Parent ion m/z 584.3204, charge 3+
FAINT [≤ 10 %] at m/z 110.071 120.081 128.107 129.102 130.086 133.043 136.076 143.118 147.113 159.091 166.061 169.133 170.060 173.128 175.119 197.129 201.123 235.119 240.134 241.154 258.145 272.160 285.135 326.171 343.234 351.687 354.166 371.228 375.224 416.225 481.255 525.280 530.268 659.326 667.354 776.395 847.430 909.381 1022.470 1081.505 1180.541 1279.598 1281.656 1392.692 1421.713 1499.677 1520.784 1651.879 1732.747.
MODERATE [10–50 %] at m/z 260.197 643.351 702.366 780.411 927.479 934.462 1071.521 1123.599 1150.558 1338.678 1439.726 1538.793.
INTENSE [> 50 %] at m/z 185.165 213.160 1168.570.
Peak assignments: 147.113 y1 +K, 260.197 y2 +L, 375.224 y3 +D, 776.395 y6 +SWQ, 847.430 y7 +A, 934.462 y8 +S, 1071.521 y9 +H, 1168.570 y10 +P, 1281.656 y11 +L, 1338.678 y12 +G, 1439.726 y13 +T, 1538.793 y14 +V, 1651.879 y15 +L, 213.160 b2 +VL, 129.102 y1-H2O, 130.086 y1-NH3, 1150.558 y10-H2O, 1421.713 y13-H2O, 1520.784 y14-H2O, 185.165 a2, 173.128 internal-VT-CO, 201.123 internal-VT, 235.119 internal-PH, 240.134 internal-VTG-H2O, 258.145 internal-VTG, 272.160 internal-TGL, 371.228 internal-LVTG, 110.071 imm(H), 159.091 imm(W)
Possible sequences: {"VLVTGLPHSASWQDLK": 0.99}
Chemical formula: C80H127N21O23 | Calculated monoisotopic mass: 1749.9414 Da | Precursor mass error: -1.1 ppm | Intensity explained: 69% | Bonds covered: 13 of 15 | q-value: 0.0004 | Measured neutral mass: 1749.939 Da

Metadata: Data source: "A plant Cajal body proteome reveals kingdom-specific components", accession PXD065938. organism=Nicotiana benthamiana. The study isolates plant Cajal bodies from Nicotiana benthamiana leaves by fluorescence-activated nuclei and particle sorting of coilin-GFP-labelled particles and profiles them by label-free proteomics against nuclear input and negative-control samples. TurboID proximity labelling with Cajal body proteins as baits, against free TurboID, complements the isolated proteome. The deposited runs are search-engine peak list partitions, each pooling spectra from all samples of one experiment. Experimental condition: material: leaf nuclear fractions and isolated Cajal bodies; extract: fluorescence-activated sorted nuclei and particles, crosslink reversed; method: label-free, Orbitrap Exploris 480, top20 HCD; pooled peak list. Digestion was done with trypsin. Multiply charged fragments may be listed at their singly charged m/z, since the data were charge-deconvoluted.